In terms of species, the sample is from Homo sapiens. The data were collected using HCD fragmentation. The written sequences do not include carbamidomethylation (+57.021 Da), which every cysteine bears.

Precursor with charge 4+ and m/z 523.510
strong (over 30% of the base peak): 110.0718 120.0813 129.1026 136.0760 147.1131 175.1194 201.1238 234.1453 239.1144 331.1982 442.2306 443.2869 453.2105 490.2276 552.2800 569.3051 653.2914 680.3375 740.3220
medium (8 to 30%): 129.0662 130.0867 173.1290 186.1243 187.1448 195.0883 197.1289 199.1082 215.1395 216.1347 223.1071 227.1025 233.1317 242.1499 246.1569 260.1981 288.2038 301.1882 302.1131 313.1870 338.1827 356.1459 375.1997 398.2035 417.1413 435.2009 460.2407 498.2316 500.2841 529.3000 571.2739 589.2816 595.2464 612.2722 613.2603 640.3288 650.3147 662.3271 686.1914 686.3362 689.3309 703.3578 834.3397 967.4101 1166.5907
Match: HTVDVQLPREDNPEEPSK selected as M+1
Confidence: fairly high
Modified residues: none
Elemental formula: C88H140N26O33
Theoretical neutral mass: 2089.0076 Da
Explained intensity: 57%
Cleavages seen: 11 of 17
Precursor neutral mass: 2090.011 Da (M+1 peak)
Stretches of unproven order: H1-T2, L7-N12
Assigned peaks: y(1) at 147.1131, y(2) at 234.1453, y(3) at 331.1982, y(4) at 460.2407, y(5) at 589.2816, y(6) at 686.3362, b(2) at 239.1144, b(3) at 338.1827, b(4) at 453.2105, b(5) at 552.2800, b(6) at 680.3375, y(1)-H2O at 129.1026, y(1)-NH3 at 130.0867, y(2)-H2O at 216.1347, y(3)-H2O at 313.1870, y(4)-H2O at 442.2306, y(5)-H2O at 571.2739, b(4)-H2O at 435.2009, b(6)-H2O at 662.3271, int(TV-CO) at 173.1290, int(PE-CO) at 199.1082, int(TV) at 201.1238, int(PE) at 227.1025, int(QL) at 242.1499, int(PEE) at 356.1459, int(PRED) at 498.2316, int(PREDN) at 612.2722, H immonium at 110.0718